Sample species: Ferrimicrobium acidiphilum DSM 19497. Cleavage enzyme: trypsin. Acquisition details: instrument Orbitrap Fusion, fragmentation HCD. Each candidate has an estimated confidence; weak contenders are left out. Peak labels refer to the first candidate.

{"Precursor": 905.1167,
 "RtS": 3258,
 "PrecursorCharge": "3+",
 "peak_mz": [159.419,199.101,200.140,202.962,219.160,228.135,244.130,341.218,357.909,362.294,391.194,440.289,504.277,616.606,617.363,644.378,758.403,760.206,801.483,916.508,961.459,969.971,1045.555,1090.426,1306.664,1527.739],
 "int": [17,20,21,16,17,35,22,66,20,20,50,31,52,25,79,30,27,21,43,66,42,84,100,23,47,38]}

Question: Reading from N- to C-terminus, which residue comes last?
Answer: Arginine, R.

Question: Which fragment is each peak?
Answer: {"y3 +SER": 391.194, "y4 +I": 504.277, "y5 +I": 617.363, "y7 +AI": 801.483, "y8 +D": 916.508, "y9 +E": 1045.555, "y11 +NF": 1306.664, "y16^2": 969.971, "b2 +NL": 228.135, "b3 +L": 341.218, "b4 +V": 440.289, "b6 +GF": 644.378, "y4-NH3^2": 244.130, "y16-NH3^2": 961.459, "a2": 200.140}

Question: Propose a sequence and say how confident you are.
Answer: NLLVGFMPWEGYNFEDAIIISER (high, 99%)

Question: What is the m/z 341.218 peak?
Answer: Peak at m/z 341.218, assigned b3: the first 3 residues (NLL), charge 1+.

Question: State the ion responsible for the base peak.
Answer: Assignment for m/z 1045.555: y9, i.e. the last 9 residues (EDAIIISER), charge 1+.

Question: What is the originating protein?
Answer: DNA-directed RNA polymerase subunit beta (rpoB, A0A0D8FWV3), residues 709 to 731.